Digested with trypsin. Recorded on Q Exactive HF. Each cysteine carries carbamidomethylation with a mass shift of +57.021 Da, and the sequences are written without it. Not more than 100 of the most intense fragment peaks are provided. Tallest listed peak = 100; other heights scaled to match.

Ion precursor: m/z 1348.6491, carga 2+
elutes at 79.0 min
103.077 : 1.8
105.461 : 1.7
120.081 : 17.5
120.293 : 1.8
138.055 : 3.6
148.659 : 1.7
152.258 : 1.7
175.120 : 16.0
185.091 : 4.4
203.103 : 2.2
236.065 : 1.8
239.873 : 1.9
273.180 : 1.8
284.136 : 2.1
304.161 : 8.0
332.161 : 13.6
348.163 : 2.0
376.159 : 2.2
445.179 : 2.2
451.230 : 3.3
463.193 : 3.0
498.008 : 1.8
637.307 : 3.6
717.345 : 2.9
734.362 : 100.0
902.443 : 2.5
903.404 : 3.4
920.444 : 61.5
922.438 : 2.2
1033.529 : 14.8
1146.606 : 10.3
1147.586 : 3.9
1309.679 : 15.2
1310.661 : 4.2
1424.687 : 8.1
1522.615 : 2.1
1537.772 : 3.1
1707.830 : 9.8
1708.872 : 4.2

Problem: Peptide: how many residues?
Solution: It contains 22 residues.

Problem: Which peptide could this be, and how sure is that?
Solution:
1. TTFFGGNSISM(+15.99)IDYLIWPWFER (prob. 0.99)

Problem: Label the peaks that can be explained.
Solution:
  120.08 imm F
  175.12 y1
  185.09 b2-H2O
  203.10 b2
  304.16 y2
  332.16 b3-H2O
  376.16 internal-FGGN
  451.23 y3
  637.31 y4
  717.35 y5-NH3
  734.36 y5
  902.44 y6-H2O
  903.40 y6-NH3
  920.44 y6
  1033.53 y7
  1146.61 y8
  1309.68 y9
  1424.69 y10
  1537.77 y11

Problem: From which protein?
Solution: Glutathione S-transferase omega-1 (GSTO1, P78417), residues 162 to 183.